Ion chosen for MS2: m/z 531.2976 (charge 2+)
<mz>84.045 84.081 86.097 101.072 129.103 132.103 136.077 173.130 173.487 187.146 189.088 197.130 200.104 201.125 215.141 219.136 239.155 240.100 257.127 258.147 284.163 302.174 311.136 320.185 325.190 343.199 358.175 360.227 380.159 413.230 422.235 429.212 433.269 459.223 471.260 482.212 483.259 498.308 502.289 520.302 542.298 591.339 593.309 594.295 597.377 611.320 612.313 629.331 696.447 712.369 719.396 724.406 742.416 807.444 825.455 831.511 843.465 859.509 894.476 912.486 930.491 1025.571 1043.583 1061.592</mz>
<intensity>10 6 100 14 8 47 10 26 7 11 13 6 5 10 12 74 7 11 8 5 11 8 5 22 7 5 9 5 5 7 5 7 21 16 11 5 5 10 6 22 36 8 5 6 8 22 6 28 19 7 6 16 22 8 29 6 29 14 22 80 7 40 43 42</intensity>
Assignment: ITQQASLTSL
Chance of being right: 0.99
Lower-ranked matches: nothing close
Monoisotopic mass: 1060.5764 Da; Matched intensity: 69%; Bond coverage: 8 of 9; From protein: Protein PRRC1 (PRRC1, Q96M27)
Annotated peaks: imm. L/I = 86.097, b9-H2O = 912.486, y2 = 219.136, y1 = 132.103, precursor = 1061.592, b5 = 542.298, b8 = 843.465, b8-H2O = 825.455, b6 = 629.331, y3 = 320.185, b7 = 742.416, y5 = 520.302, b6-H2O = 611.320, y4 = 433.269, b7-H2O = 724.406, imm. Q = 101.072, internal-TS = 189.088, b2 = 215.141, b4 = 471.260, a2 = 187.146, y2-H2O = 201.125, imm. Q-NH3 = 84.045, internal-TQQ = 358.175, y6 = 591.339, y3-H2O = 302.174, internal-QQ = 257.127, b3-H2O = 325.190, b9 = 930.491, internal-TQQA = 429.212, y5-H2O = 502.289, y7 = 719.396, b2-H2O = 197.130, internal-QA = 200.104, b3 = 343.199

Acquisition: The sample was taken from Homo sapiens. The sample: run type: fraction series; strain: SK-N-MC expressing HLA-A*02:01; material: cells; health: Ewing sarcoma; treatment: untreated; extract: HLA class I peptides (bb7.2 immunoprecipitation); fraction: 8. The peptides were analyzed without enzymatic digestion. Acquisition instrument: Orbitrap Fusion.